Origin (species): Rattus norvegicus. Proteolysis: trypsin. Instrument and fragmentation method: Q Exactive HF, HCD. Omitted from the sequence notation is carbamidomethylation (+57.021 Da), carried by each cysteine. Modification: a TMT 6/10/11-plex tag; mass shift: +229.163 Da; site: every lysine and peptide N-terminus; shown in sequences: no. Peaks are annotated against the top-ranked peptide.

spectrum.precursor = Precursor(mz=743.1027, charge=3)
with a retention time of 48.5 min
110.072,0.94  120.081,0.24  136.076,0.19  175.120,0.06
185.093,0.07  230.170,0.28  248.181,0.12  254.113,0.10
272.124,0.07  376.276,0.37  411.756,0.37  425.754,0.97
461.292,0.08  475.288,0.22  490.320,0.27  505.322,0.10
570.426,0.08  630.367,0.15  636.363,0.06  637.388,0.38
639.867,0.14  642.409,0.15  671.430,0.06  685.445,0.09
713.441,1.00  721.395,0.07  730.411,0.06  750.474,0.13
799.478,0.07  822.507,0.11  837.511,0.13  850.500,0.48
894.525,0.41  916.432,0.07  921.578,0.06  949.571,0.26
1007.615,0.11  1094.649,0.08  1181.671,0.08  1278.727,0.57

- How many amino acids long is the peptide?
  17 amino acid residues.

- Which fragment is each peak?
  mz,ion
713.441,b5+
425.754,b6++
110.072,imm H
1278.727,y10+
850.500,b6+
894.525,y6+
637.388,y3+
376.276,y1+
230.170,intact tag
490.320,y2+
949.571,b7+
120.081,imm F
475.288,b7++
642.409,b4+
639.867,y10++
750.474,y4+
837.511,y5+
822.507,a6+
1007.615,y7+
254.113,int(PSS-H2O)
685.445,a5+
1181.671,y9+
1094.649,y8+
272.124,int(PSS)
185.093,int(PS)
730.411,b13-H2O++
921.578,a7+

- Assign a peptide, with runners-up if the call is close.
  ELLGAHVPSSLGSLFNK
Match confidence: 0.99

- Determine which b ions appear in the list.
  b4, b5, b6 and b7.